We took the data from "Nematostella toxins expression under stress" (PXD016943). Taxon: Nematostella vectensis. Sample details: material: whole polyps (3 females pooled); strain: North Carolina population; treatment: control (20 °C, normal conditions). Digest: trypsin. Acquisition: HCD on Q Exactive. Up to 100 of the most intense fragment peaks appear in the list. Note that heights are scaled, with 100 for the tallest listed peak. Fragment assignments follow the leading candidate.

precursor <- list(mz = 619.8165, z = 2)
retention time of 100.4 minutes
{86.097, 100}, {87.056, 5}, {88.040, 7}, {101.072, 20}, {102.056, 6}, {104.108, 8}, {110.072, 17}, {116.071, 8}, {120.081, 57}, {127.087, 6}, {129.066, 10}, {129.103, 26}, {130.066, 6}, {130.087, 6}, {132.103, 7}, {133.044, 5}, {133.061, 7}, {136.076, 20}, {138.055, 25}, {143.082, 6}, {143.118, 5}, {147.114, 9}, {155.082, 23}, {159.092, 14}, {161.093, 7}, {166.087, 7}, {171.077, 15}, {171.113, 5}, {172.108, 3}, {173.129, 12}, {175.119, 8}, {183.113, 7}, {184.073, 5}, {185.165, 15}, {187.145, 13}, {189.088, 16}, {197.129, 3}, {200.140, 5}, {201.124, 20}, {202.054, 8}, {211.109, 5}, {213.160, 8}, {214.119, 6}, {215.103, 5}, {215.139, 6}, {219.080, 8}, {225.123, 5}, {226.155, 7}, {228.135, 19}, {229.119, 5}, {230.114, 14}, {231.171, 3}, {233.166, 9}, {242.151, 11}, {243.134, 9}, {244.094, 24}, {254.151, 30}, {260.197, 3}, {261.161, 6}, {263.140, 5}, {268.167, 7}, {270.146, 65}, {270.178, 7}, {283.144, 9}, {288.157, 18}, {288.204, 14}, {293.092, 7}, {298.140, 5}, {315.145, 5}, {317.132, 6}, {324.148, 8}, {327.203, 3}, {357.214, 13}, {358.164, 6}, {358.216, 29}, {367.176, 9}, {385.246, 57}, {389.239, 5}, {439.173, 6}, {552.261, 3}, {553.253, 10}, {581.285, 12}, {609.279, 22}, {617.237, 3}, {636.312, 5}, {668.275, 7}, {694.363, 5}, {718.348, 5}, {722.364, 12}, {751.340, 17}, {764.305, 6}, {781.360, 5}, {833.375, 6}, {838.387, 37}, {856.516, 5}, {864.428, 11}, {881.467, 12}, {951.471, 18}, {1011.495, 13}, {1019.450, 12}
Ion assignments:
- Imm-L/I, 86.097
- Imm-N, 87.056
- Imm-D, 88.040
- Imm-H, 110.072
- y_1, 133.061
- Imm-W, 159.092
- a_2, 161.093
- b_2-18, 171.077
- b_2, 189.088
- y_2, 230.114
- b_3-18, 270.146
- b_3, 288.157
- y_3, 367.176
- int. DWH, 439.173
- int. IDWH, 552.261
- y_4, 553.253
- y_5, 668.275
- y_6, 781.360
- y_7, 838.387
- y_8, 951.471
Interpretation: STVLGIDWHPN
Match confidence: 99%
Modifications: none; Elemental formula: C56H83N15O17; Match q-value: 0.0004; Cleavage: one end was not made by the enzyme; Stretches of unproven order: S1-T2